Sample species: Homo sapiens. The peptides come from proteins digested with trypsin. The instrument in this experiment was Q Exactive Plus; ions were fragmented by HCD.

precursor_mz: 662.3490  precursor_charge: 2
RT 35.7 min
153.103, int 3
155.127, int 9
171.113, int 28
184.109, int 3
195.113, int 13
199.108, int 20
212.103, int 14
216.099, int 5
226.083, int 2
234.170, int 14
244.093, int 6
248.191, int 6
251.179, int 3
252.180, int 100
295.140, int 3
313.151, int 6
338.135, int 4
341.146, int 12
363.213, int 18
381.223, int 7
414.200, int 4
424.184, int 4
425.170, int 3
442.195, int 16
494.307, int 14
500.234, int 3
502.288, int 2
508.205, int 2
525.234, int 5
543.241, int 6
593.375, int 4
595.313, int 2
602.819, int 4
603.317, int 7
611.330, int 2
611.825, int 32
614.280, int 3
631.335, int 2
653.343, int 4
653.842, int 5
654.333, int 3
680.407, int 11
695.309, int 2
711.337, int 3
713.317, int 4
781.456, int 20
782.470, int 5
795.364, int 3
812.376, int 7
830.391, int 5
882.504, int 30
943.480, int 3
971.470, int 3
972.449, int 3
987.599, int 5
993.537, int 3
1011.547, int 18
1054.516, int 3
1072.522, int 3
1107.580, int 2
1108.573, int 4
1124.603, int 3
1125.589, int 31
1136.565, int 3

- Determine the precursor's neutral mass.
  The neutral mass is 1322.683 Da, from (m/z − 1.00728) × 2.

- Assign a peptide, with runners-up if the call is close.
  TPNETTSVLEPK[Label:13C(6)15N(2)], 0.99

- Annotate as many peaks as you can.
  - y1, 155.13
- y2, 252.18
- y3, 381.22
- y4, 494.31
- y5, 593.38
- y6, 680.41
- y7, 781.46
- y8, 882.50
- y9, 1011.55
- y10, 1125.59
- y11^2+, 611.83
- b2, 199.11
- b3, 313.15
- b4, 442.20
- b5, 543.24
- b8, 830.39
- b9, 943.48
- b10, 1072.52
- y2-H2O, 234.17
- y3-H2O, 363.21
- y9-H2O, 993.54
- y10-H2O, 1107.58
- y11-H2O^2+, 602.82
- y11-NH3^2+, 603.32
- b3-H2O, 295.14
- b4-H2O, 424.18
- b4-NH3, 425.17
- b5-H2O, 525.23
- b7-H2O, 713.32
- b8-H2O, 812.38
- b10-H2O, 1054.52
- a2, 171.11
- a4, 414.20
- parent-H2O^2+, 653.34
- parent-NH3^2+, 653.84
- int. PN-CO, 184.11
- int. PN, 212.10
- int. NE-CO, 216.10
- int. NE-H2O, 226.08
- int. NE, 244.09
- int. PNE, 341.15

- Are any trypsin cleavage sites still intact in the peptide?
  No site was missed.